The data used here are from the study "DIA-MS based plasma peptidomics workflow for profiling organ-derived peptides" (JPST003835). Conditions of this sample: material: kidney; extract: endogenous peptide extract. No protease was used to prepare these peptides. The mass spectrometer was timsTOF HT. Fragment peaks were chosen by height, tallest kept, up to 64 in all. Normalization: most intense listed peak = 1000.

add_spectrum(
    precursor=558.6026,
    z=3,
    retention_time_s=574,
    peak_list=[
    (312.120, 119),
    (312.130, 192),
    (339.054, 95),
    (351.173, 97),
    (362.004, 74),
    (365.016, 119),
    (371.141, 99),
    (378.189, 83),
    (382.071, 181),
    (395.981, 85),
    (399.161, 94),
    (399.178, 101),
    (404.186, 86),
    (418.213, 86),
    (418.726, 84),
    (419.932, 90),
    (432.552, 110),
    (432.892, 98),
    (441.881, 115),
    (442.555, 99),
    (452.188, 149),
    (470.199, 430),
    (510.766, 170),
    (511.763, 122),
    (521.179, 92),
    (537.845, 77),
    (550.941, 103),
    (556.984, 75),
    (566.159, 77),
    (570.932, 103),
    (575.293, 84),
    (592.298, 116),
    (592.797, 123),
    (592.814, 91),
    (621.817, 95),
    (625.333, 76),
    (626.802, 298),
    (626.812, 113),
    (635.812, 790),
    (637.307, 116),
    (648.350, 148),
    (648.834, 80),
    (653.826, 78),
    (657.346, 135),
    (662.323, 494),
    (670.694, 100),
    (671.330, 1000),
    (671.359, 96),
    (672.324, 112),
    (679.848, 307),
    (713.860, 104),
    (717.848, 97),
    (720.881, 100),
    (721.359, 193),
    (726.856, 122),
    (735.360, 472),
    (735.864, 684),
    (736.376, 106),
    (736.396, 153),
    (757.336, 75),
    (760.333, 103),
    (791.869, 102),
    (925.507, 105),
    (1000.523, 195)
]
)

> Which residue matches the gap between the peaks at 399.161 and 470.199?
Measured gap 71.038 versus residue mass 71.037: a match to alanine (A).

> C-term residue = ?
Glycine, written G.

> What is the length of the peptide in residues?
Residue count: 16.

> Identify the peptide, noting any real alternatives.
SSHSAPIRPSYSAQEG
Confidence: confident

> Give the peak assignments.
b(3) 312.130, b(4) 399.161, b(8)++ 418.726, b(5)-H2O 452.188, b(5) 470.199, b(10)++ 510.766, b(11)++ 592.298, b(11)++ isotope 592.797, b(12)-H2O++ 626.812, b(12)++ 635.812, b(7)-H2O 662.323, b(13)++ 671.330, b(14)-NH3++ 726.856, b(14)++ 735.360, b(14)++ isotope 735.864

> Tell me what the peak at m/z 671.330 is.
m/z 671.330: b(13)++, the first 13 residues (SSHSAPIRPSYSA), charge 2+.

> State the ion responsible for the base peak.
m/z 671.330 represents b(13)++, namely the first 13 residues (SSHSAPIRPSYSA), charge 2+.